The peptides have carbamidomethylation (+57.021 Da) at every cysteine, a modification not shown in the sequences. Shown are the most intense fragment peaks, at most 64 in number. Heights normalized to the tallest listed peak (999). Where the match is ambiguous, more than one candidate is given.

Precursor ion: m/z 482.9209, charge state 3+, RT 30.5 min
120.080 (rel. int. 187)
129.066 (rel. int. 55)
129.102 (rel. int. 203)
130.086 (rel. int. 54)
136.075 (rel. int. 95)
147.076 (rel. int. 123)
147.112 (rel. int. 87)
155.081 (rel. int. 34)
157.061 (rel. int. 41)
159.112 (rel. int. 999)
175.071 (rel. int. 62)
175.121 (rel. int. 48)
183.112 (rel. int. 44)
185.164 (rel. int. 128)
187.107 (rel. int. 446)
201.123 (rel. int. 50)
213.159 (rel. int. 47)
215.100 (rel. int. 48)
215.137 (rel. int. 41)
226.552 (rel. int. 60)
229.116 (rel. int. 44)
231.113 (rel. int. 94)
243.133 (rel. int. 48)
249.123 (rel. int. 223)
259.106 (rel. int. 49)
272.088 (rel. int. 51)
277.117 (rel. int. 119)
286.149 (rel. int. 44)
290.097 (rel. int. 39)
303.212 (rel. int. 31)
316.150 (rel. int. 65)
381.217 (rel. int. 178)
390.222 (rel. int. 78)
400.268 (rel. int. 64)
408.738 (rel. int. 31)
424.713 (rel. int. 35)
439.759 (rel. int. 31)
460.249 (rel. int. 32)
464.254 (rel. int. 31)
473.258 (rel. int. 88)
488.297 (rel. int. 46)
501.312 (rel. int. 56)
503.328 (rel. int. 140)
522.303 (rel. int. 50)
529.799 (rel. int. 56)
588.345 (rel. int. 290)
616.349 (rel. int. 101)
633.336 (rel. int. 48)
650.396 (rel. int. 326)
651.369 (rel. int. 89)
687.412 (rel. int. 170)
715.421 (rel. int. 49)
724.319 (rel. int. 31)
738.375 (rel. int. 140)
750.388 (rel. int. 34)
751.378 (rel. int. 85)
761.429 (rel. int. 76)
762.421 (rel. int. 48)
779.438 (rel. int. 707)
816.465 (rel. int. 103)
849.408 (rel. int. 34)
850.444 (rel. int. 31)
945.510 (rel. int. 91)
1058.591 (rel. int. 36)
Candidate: SSDVLETVQANRK
Posterior probability: 99%
Also possible: none
Modifications: none; Formula: C59H103N19O23; Calculated mass: 1445.7474 Da; Explained intensity: 19%; Bonds covered: 10 of 12; Protein's organism: Fervidobacterium pennivorans; Measured neutral mass: 1445.741 Da; Order taken from the database: A10-N11
Annotation:
| m/z | ion |
|---|---|
| 147.112 | y1+ |
| 303.212 | y2+ |
| 488.297 | y4+ |
| 616.349 | y5+ |
| 715.421 | y6+ |
| 816.465 | y7+ |
| 408.738 | y7++ |
| 945.510 | y8+ |
| 473.258 | y8++ |
| 1058.591 | y9+ |
| 529.799 | y9++ |
| 175.071 | b2+ |
| 290.097 | b3+ |
| 129.102 | y1-H2O+ |
| 130.086 | y1-NH3+ |
| 464.254 | y8-H2O++ |
| 157.061 | b2-H2O+ |
| 272.088 | b3-H2O+ |
| 147.076 | a2+ |

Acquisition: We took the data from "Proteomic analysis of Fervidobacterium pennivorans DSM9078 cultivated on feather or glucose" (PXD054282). Sample organism: Fervidobacterium pennivorans DSM 9078. Conditions of this sample: strain: DSM 9078; genome: CP003260. The protease here was trypsin. Spectrometer: Orbitrap Exploris 480.